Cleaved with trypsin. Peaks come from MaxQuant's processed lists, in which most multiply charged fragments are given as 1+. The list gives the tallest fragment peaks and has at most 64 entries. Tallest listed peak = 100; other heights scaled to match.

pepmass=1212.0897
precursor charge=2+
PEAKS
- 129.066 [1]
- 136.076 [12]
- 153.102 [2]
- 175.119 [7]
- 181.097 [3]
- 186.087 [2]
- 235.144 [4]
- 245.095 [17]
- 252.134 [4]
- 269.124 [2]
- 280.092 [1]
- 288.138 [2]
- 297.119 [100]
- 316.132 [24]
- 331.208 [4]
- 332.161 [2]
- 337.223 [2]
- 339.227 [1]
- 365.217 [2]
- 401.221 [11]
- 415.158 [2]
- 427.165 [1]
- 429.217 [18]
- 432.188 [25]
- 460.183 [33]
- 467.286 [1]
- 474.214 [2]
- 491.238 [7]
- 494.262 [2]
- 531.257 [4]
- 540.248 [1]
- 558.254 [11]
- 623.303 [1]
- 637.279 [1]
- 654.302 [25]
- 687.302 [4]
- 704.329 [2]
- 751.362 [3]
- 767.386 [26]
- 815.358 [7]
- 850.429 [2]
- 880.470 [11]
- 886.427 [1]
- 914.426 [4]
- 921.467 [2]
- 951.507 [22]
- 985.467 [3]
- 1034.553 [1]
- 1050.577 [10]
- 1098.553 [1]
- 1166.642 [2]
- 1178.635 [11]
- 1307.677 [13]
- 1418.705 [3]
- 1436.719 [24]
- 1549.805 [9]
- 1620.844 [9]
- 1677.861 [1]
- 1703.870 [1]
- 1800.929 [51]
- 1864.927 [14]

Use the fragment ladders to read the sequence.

Neutral mass 2422.165 Da (precursor m/z 1212.0897, 2+).

y ladder, read from the C-terminal end, beginning with water plus a proton (19.018):
y1 175.119: +156.101 = R
y ion 331.208: +156.089 = a gap that fits R, or G + V (order open)
y ion 491.238: +160.030 = C(+57.02)
y ion 654.302: +163.064 = Y
y ion 767.386: +113.084 = L/I
y ion 880.470: +113.084 = L/I
y ion 951.507: +71.037 = A
y ion 1050.577: +99.070 = V
y ion 1178.635: +128.058 = Q
y ion 1307.677: +129.042 = E
y ion 1436.719: +129.042 = E
y ion 1549.805: +113.086 = L/I
y ion 1620.844: +71.039 = A
y ion 1864.927: +244.083 = a gap that fits D + E, or M(+15.99) + P (order open)
From the last y ion to the intact peptide (MH+): 558.25 = a gap (residues unknown)

b ladder from the N-terminus, baseline proton = 1.007:
b ion 297.119: +296.112 = a gap (residues unknown)
b ion 460.183: +163.064 = Y

Joining the ladders at b 460.183 and y 1864.927: 99.07 = V

Putting the steps together: <296.112>YV<244.083>ALEEQVALLYC(cam)<156.089>R. This is not a full sequence. Read L as L or I.

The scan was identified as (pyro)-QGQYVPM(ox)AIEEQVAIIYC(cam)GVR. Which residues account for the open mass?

- (pyro)-QGQ: calculated 296.112, observed 296.112
- PM(ox): calculated 244.088, observed 244.083
- GV: calculated 156.090, observed 156.089
Total: 2422.166 Da calculated, 2422.165 Da from the precursor.

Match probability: 99%
Peak annotations: 136.076 [Y immonium]; 175.119 [y1]; 186.087 [int GQ]; 245.095 [int PM(ox)]; 269.124 [a3]; 280.092 [b3-NH3]; 297.119 [b3]; 316.132 [int PM(ox)A]; 331.208 [y3]; 332.161 [int M(ox)AI]; 429.217 [int PM(ox)AI]; 432.188 [a4]; 460.183 [b4]; 474.214 [y4-NH3]; 491.238 [y4]; 637.279 [y5-NH3]; 654.302 [y5]; 687.302 [int PM(ox)AIEE]; 767.386 [y6]; 880.470 [y7]; 951.507 [y8]; 1050.577 [y9]; 1178.635 [y10]; 1307.677 [y11]; 1418.705 [y12-H2O]; 1436.719 [y12]; 1549.805 [y13]; 1620.844 [y14]; 1703.870 [y15-CH4SO]; 1800.929 [y16-CH4SO]; 1864.927 [y16]